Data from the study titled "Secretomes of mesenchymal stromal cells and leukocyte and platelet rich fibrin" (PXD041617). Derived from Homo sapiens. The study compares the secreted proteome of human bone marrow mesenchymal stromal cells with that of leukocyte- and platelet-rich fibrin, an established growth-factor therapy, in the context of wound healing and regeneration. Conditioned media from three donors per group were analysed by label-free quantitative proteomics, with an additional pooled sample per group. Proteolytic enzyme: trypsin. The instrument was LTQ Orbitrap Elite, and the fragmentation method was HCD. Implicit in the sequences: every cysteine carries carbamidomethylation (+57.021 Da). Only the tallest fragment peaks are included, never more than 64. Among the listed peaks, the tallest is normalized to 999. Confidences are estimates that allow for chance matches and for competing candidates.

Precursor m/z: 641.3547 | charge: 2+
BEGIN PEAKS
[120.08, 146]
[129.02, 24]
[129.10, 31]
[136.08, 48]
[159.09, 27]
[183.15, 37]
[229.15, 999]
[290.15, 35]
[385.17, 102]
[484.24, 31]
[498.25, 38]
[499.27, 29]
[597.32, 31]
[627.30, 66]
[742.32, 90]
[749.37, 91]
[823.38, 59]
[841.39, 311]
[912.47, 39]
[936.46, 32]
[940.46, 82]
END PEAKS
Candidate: VPTADLEDVLPL
Confidence: medium, 75%
Competing matches: -
Precursor neutral mass: 1280.695 Da
Interpreted peaks: 229.15: y2, 385.17: int. PTAD, 484.24: b5, 498.25: int. PTADL, 597.32: b6, 627.30: int. PTADLE, 823.38: b8-H2O, 841.39: b8, 912.47: a9, 940.46: b9